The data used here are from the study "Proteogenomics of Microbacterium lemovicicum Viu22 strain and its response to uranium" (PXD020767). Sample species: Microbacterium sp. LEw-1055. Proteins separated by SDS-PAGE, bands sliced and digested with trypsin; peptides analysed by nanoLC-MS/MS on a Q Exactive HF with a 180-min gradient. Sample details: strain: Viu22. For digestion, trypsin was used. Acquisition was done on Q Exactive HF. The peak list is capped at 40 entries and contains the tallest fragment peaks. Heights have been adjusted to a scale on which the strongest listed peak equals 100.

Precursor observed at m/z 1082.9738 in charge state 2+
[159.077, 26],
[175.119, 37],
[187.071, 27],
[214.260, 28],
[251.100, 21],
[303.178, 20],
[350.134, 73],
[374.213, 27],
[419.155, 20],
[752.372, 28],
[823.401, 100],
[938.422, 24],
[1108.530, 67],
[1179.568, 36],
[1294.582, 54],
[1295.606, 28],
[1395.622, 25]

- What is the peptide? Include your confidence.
  DAYSFDATDAGLDASYQAQR - 0.99

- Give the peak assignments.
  {"175.12": "y1+", "303.18": "y2+", "374.21": "y3+", "752.37": "y6+", "823.40": "y7+", "938.42": "y8+", "1108.53": "y10+", "1179.57": "y11+", "1294.58": "y12+", "1395.62": "y13+", "187.07": "b2+", "350.13": "b3+", "419.16": "b4-H2O+", "159.08": "a2+", "251.10": "int YS"}

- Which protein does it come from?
  Proline--tRNA ligase (proS, A0A147F6R9, Microbacterium testaceum), residues 161 to 180.

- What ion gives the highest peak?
  Assignment for m/z 823.401: y7+, i.e. the last 7 residues (ASYQAQR), charge 1+.